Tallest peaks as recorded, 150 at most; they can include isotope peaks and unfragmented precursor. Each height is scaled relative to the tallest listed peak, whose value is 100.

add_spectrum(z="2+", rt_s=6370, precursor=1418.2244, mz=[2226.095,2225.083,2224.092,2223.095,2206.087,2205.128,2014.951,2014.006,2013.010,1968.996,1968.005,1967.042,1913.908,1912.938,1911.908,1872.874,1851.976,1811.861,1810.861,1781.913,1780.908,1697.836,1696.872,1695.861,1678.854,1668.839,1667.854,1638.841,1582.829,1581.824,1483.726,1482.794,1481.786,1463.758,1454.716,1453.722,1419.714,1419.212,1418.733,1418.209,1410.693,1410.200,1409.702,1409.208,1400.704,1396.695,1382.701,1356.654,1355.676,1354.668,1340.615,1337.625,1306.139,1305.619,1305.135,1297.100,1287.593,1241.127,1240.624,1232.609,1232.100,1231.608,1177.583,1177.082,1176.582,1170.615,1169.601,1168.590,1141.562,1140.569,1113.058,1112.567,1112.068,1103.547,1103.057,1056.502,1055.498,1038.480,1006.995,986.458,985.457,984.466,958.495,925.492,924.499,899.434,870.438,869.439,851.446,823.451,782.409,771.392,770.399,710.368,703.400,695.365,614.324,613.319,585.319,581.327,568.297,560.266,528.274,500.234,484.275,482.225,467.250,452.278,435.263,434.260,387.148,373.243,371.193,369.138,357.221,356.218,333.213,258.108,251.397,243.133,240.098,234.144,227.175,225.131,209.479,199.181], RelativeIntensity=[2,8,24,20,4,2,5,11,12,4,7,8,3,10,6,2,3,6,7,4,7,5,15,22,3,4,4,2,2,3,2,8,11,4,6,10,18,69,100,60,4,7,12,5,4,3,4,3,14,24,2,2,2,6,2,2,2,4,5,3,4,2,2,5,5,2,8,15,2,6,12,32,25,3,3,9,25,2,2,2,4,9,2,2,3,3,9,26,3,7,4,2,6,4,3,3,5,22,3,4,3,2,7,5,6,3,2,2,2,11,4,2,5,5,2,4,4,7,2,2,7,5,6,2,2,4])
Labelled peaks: a2 199.18, b2 227.18, y2 234.14, internal EQ-H2O 240.10, internal LE 243.13, internal EQ 258.11, y3 333.21, b3 356.22, b3 isotope 357.22, internal EQE-H2O 369.14, internal LEQ 371.19, internal EQE 387.15, y4 434.26, y4 isotope 435.26, b4-NH3 467.25, b4 484.28, internal LEQE 500.23, y5 581.33, a5 585.32, b5 613.32, b5 isotope 614.32, y6 695.37, b6 710.37, y7 782.41, b7 823.45, y8 869.44, y8 isotope 870.44, b8 924.50, y9 984.47, y19++ 1007.00, y10-NH3 1038.48, y10 1055.50, y10 isotope 1056.50, y21-H2O++ 1103.06, y21++ 1112.07, y21++ isotope 1112.57, b10 1140.57, y11 1168.59, y11 isotope 1169.60, y11 2nd isotope 1170.62, y22++ 1176.58, y22++ isotope 1177.08, y22++ 2nd isotope 1177.58, y23-H2O++ 1231.61, y23-NH3++ 1232.10, y23-NH3++ isotope 1232.61, y23++ 1240.62, y23++ isotope 1241.13, y24++ 1305.14, y12-NH3 1337.63, y12 1354.67, y12 isotope 1355.68, b13 1382.70, prec-H2O++ 1409.21, prec-NH3++ 1409.70, prec-NH3++ isotope 1410.20, prec-NH3++ 2nd isotope 1410.69, y13 1453.72, y13 isotope 1454.72, b14-H2O 1463.76, b14 1481.79, b14 isotope 1482.79, y14 1581.82, y14 isotope 1582.83, y15 1638.84, b15 1667.85, y16-NH3 1678.85, y16 1695.86, y16 isotope 1696.87, y17 1810.86, y17 isotope 1811.86, b17 1851.98, y18 1911.91, y19 2013.01, y19 isotope 2014.01, y21-H2O 2205.13, y21-NH3 2206.09, y21 2223.10, y21 isotope 2224.09, y21 2nd isotope 2225.08, y21 3rd isotope 2226.10
Hits: {"LLEQEPITTDGGKVWIADSSNFTVSK": 0.99}
Molecular formula: C126H199N31O43
Calculated mass: 2834.4338 Da
Precursor mass error: +0.2 ppm
Backbone bonds with an ion: 23 of 25
Residues whose order the peaks leave open: S25-K26

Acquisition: The sample material stems from Bacillus atrophaeus ATCC 9372. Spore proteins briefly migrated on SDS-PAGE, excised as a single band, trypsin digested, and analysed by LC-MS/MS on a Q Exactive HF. Digestion of the proteins employed trypsin. Tandem mass spectra were obtained on Q Exactive HF.